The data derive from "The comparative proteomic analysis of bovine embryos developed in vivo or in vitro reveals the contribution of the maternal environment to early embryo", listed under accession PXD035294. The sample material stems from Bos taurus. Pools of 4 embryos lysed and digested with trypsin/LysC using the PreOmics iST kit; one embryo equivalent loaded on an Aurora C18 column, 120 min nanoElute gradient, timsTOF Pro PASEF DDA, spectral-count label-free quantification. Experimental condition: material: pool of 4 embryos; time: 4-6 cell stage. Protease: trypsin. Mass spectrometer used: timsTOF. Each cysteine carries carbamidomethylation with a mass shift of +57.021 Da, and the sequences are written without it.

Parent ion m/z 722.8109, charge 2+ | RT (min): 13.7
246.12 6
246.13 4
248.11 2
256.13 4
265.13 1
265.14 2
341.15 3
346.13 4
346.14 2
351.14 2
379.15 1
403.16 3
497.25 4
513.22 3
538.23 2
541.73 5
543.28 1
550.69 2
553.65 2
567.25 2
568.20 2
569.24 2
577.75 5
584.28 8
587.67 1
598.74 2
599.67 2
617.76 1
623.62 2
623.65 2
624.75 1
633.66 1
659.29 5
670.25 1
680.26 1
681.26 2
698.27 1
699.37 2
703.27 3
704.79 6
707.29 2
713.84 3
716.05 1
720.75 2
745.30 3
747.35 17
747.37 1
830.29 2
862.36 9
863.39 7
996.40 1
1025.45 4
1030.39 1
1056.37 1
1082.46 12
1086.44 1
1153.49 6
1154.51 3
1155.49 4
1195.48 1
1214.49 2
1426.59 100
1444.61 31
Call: QYAGYDYSHQGR - almost certain
Modifications: none
Monoisotopic mass: 1443.6167 Da
Precursor error: -6.6 ppm
Share of listed intensity explained: 26%
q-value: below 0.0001
Source protein: Protein YIPF5 (YIPF5, Q5E9E8)
Species: Bos taurus
Observed mass: 1443.607 Da
Order not shown by the fragments: Q1-Y2, Y5-D6, H9-R12
Assignments: 346.14: b3-NH3+, 403.16: b4-NH3+, 497.25: y4+, 513.22: y8++, 541.73: y9++, 567.25: y5-NH3+, 584.28: y5+, 680.26: b6-H2O+, 698.27: b6+, 747.35: y6+, 1153.49: y10+, 1444.61: p+